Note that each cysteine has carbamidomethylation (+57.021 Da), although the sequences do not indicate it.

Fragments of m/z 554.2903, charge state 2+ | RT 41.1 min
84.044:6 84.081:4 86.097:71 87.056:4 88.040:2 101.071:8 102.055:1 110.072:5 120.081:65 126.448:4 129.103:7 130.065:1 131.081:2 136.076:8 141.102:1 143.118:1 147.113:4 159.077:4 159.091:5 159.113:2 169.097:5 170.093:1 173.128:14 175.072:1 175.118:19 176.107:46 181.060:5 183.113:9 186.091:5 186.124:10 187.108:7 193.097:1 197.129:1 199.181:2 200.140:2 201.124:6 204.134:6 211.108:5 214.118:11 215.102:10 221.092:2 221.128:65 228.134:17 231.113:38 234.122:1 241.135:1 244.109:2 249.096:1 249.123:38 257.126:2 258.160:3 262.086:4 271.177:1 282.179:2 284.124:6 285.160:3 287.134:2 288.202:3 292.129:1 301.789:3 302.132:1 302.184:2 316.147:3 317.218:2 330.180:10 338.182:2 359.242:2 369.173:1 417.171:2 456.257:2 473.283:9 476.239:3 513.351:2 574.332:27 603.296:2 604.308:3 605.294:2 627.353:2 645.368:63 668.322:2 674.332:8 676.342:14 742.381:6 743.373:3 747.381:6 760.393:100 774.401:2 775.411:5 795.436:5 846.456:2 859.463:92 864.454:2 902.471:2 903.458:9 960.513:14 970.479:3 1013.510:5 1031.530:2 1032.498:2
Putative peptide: FTVDATNALR, 0.90
Mods: none; Molecular formula: C48H78N14O16; Mass error: -5.4 ppm; Cleavages seen: 9 of 9; From protein: Glycoside hydrolase family 2 protein (SMACR_00262, A0A8S9A1G0); Residues: 220-229; Observed mass: 1106.566 Da
Assigned peaks:
175.118 y1
288.202 y2
359.242 y3
473.283 y4
574.332 y5
645.368 y6
760.393 y7
859.463 y8
960.513 y9
249.123 b2
271.177 y2-17
456.257 y4-17
627.353 y6-18
742.381 y7-18
743.373 y7-17
231.113 b2-18
330.180 b3-18
221.128 a2
173.128 internal TV-28
183.113 internal TV-18
187.108 internal VD-28
201.124 internal TV
215.102 internal VD
287.134 internal ATN
86.097 imm(L/I)
87.056 imm(N)
88.040 imm(D)
120.081 imm(F)

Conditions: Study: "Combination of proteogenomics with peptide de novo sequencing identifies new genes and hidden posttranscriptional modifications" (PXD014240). Material from Sordaria macrospora was analysed. Digestion was done with trypsin.